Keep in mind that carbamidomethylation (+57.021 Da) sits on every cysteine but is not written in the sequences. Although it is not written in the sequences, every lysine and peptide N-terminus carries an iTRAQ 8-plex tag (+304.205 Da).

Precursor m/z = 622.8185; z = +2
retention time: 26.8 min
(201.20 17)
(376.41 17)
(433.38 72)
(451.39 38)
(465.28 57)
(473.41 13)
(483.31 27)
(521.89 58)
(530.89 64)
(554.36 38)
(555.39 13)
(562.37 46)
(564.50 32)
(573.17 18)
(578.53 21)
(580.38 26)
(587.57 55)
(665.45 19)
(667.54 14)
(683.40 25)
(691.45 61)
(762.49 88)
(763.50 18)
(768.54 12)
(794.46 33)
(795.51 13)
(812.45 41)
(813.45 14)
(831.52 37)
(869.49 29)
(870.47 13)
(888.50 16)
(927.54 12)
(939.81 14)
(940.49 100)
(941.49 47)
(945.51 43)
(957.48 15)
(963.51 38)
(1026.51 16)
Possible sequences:
1) ACEEYLR | 0.90
Modifications: only the fixed ones | Theoretical neutral mass: 1243.6174 Da | Mass error: +4.1 ppm | Cleavages seen: 4 of 6 | Protein match: Maestro heat-like repeat family member 1 (Mroh1, A0A0G2JV05) | Neutral mass: 1243.622 Da | Residues the ladder does not order: C2-E3, L6-R7
Assignments:
ion	m/z
y3-H2O	433.38
y3	451.39
b4	794.46
y6	869.49
y4	580.38
b3	665.45
b1	376.41
b5	957.48
b4 13C	795.51
y6 13C	870.47

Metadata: The sample under study is from Rattus rattus. Sample conditions: material: INS-1E insulinoma cells; strain: INS-1E. Digest: trypsin. MS/MS on LTQ Orbitrap Velos, fragmentation by CID. MS2 resolution: low (0.5 m/z tolerance).